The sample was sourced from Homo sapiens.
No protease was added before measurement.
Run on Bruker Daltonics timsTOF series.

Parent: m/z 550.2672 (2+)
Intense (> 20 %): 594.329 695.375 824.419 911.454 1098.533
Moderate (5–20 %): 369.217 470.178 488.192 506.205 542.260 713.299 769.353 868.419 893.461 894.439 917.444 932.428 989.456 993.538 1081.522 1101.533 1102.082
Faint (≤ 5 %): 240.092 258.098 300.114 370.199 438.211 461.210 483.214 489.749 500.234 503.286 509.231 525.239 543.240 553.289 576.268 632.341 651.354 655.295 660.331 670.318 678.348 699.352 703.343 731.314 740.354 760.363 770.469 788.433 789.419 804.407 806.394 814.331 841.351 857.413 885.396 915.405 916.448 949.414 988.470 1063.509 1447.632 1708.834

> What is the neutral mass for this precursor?
1098.520 Da. Working: subtract the proton mass 1.00728 from the m/z, then multiply by 2.

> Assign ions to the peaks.
369.217 = y3; 594.329 = y5; 695.375 = y6; 824.419 = y7; 911.454 = y8; 506.205 = b5; 731.314 = b7; 678.348 = y6-NH3; 488.192 = b5-H2O; 713.299 = b7-H2O

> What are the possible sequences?
* STSETPQPPR 99%